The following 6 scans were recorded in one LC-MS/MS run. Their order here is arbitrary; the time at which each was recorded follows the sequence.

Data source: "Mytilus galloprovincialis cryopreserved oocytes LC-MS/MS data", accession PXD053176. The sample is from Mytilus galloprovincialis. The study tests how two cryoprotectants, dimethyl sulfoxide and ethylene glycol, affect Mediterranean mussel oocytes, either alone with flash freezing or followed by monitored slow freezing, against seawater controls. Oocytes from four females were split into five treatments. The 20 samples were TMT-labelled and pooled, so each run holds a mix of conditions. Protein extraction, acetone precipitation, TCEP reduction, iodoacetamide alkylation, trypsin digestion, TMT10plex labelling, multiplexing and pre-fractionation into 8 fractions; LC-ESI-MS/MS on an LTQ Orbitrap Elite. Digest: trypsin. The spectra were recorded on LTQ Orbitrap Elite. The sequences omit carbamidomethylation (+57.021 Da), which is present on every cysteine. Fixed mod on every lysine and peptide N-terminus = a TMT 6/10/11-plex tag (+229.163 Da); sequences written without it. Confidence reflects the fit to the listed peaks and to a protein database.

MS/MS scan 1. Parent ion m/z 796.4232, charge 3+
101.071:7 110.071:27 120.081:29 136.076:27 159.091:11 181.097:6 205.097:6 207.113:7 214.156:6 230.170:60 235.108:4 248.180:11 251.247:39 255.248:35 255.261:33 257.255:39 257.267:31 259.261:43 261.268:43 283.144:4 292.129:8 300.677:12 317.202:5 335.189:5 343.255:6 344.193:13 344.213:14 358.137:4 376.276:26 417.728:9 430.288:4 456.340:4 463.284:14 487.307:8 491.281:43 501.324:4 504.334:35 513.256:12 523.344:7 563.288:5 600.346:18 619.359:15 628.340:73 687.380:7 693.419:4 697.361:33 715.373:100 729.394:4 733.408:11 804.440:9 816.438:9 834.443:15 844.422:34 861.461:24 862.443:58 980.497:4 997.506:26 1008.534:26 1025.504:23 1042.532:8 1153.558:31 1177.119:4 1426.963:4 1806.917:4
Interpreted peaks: 376.276 is y1, 504.334 is y2, 619.359 is y3, 733.408 is y4, 804.440 is y5, 861.461 is y6, 1008.534 is y7, 344.213 is b1, 491.281 is b2, 628.340 is b3, 715.373 is b4, 862.443 is b5, 1025.504 is b6, 513.256 is b6²⁺, 1153.558 is b7, 487.307 is y2-NH3, 697.361 is b4-H2O, 844.422 is b5-H2O, 463.284 is a2, 600.346 is a3, 687.380 is a4, 834.443 is a5, 997.506 is a6, 205.097 is internal FG, 207.113 is internal SF-CO, 235.108 is internal SF, 292.129 is internal YQ, 358.137 is internal NDQ, 101.071 is imm. Q, 110.071 is imm. H, 120.081 is imm. F, 136.076 is imm. Y, 230.170 is cleaved tag
Match: NFHSFYQLIFGANDQK (high)
RT: 166.1 min

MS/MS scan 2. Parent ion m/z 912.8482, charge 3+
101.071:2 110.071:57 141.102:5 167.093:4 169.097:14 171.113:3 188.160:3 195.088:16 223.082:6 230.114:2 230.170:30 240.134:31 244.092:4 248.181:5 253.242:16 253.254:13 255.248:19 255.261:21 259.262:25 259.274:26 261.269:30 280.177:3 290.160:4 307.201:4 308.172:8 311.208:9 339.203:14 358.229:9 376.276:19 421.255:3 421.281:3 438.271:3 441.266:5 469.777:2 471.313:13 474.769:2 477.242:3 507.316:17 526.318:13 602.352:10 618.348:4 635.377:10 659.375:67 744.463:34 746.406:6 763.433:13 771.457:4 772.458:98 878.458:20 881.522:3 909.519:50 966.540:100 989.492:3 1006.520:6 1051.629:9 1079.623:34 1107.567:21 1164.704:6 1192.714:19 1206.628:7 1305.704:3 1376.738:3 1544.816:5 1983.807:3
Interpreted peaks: 376.276 is y1, 507.316 is y2, 635.377 is y3, 763.433 is y4, 878.458 is y5, 1006.520 is y6, 1107.567 is y7, 1206.628 is y8, 1305.704 is y9, 1376.738 is y10, 358.229 is b1, 471.313 is b2, 602.352 is b3, 659.375 is b4, 772.458 is b5, 909.519 is b6, 966.540 is b7, 1079.623 is b8, 1192.714 is b9, 618.348 is y3-NH3, 746.406 is y4-NH3, 989.492 is y6-NH3, 474.769 is b7-H2O²⁺, 744.463 is a5, 881.522 is a6, 1051.629 is a8, 141.102 is internal PA-CO, 167.093 is internal HG-CO, 169.097 is internal PA, 171.113 is internal GI, 195.088 is internal HG, 230.114 is internal TQ, 240.134 is internal PAA, 244.092 is internal QD, 308.172 is internal GIH, 339.203 is internal PAAV, 421.255 is internal IHGL, 438.271 is internal PAAVV, 101.071 is imm. Q, 110.071 is imm. H, 230.170 is cleaved tag
Match: QLMGIHGLLPAAVVTQDQQMK (high)
RT: 144.3 min

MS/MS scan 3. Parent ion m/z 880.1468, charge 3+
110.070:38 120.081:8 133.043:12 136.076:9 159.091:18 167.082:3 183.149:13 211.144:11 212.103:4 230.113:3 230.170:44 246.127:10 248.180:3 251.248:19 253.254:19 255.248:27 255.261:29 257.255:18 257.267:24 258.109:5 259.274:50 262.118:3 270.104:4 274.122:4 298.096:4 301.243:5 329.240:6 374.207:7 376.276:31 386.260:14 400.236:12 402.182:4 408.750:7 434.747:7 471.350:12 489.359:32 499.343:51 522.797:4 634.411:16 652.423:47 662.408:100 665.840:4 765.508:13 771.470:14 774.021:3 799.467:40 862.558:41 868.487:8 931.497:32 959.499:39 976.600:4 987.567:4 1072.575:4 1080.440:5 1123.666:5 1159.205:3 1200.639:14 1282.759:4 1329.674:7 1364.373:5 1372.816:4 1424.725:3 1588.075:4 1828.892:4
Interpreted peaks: 376.276 is y1, 489.359 is y2, 652.423 is y3, 765.508 is y4, 862.558 is y5, 976.600 is y6, 1123.666 is y7, 329.240 is b1, 386.260 is b2, 499.343 is b3, 662.408 is b4, 799.467 is b5, 400.236 is b5²⁺, 959.499 is b6, 1072.575 is b7, 1200.639 is b8, 1329.674 is b9, 634.411 is y3-H2O, 301.243 is a1, 471.350 is a3, 771.470 is a5, 931.497 is a6, 183.149 is internal PL-CO, 211.144 is internal PL, 212.103 is internal NP, 230.113 is internal QE-CO, 246.127 is internal CL-CO, 258.109 is internal QE, 262.118 is internal FN, 270.104 is internal HC-CO, 274.122 is internal CL, 298.096 is internal HC, 374.207 is internal PLY, 402.182 is internal CLQ, 110.070 is imm. H, 120.081 is imm. F, 133.043 is imm. C(cam), 136.076 is imm. Y, 159.091 is imm. W, 230.170 is cleaved tag
Match: VGLYHCLQEWFNPLYLK (high)
RT: 191.3 min

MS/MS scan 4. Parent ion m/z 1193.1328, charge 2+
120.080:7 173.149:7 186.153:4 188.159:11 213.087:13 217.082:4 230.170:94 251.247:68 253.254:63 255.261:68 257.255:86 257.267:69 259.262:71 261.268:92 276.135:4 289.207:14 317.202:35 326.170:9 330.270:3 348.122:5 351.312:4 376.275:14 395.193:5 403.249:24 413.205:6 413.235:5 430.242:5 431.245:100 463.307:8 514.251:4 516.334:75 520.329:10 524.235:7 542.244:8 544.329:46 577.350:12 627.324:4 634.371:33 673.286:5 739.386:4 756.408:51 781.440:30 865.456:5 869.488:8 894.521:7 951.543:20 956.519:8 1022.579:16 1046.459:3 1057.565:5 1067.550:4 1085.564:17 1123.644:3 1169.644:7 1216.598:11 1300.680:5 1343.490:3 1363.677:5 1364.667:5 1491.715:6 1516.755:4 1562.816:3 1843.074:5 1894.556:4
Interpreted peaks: 376.275 is y1, 463.307 is y2, 520.329 is y3, 577.350 is y4, 634.371 is y5, 781.440 is y6, 894.521 is y7, 951.543 is y8, 1022.579 is y9, 1169.644 is y10, 1300.680 is y11, 1516.755 is y13, 317.202 is b1, 431.245 is b2, 544.329 is b3, 756.408 is b5, 869.488 is b6, 956.519 is b7, 1085.564 is b8, 1216.598 is b9, 1363.677 is b10, 1491.715 is b12, 413.235 is b2-H2O, 739.386 is b5-NH3, 1067.550 is b8-H2O, 289.207 is a1, 403.249 is a2, 516.334 is a3, 1057.565 is a8, 213.087 is internal PD, 217.082 is internal SE, 276.135 is internal FAG, 326.170 is internal LPD, 348.122 is internal SEM, 413.205 is internal PDLS, 542.244 is internal PDLSE, 673.286 is internal PDLSEM, 120.080 is imm. F, 230.170 is cleaved tag
Match: SNLPDLSEMFAGLFGGGSK (high)
RT: 225.5 min

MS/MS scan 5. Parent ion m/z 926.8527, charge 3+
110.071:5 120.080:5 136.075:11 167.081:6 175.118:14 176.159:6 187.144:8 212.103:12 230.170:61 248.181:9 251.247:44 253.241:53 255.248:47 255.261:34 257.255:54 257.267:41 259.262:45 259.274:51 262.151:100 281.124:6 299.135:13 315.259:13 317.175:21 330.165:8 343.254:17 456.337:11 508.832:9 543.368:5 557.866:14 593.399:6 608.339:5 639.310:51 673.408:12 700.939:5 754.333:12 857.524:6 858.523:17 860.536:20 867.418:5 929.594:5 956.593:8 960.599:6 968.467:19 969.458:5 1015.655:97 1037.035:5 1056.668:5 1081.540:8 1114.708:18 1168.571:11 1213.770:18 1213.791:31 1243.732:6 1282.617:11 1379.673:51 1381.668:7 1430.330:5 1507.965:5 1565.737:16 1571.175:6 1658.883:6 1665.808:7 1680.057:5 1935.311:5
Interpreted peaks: 175.118 is y1, 262.151 is y2, 639.310 is y5, 754.333 is y6, 867.418 is y7, 968.467 is y8, 1081.540 is y9, 1168.571 is y10, 1282.617 is y11, 1379.673 is y12, 1565.737 is y13, 343.254 is b1, 456.337 is b2, 543.368 is b3, 1015.655 is b5, 1114.708 is b6, 557.866 is b6²⁺, 1213.791 is b7, 315.259 is a1, 212.103 is internal PN, 281.124 is internal PNS-H2O, 299.135 is internal PNS, 330.165 is internal TID, 673.408 is internal ISKD, 136.075 is imm. Y, 230.170 is cleaved tag
Match: IISKDVVWPNSITIDYVDSR (high)
RT: 161.6 min

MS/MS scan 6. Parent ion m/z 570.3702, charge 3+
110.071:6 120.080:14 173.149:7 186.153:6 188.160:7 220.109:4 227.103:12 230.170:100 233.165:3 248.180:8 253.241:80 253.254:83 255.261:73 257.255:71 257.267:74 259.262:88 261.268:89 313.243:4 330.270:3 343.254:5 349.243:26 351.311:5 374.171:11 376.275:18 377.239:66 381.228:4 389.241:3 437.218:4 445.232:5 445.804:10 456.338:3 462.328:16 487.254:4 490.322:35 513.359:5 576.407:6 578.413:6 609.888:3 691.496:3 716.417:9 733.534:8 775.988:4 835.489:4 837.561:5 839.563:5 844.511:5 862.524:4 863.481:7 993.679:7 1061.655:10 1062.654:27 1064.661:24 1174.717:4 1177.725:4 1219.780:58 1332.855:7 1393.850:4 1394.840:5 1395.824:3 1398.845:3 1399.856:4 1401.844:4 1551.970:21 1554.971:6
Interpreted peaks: 376.275 is y1, 733.534 is y2, 993.679 is y4, 1219.780 is y6, 1332.855 is y7, 377.239 is b1, 490.322 is b2, 716.417 is b4, 863.481 is b5, 349.243 is a1, 462.328 is a2, 835.489 is a5, 374.171 is internal PEF, 487.254 is internal IPEF, 844.511 is internal PEFIK, 120.080 is imm. F, 230.170 is cleaved tag
Match: FIPEFIKK (high)
RT: 134.4 min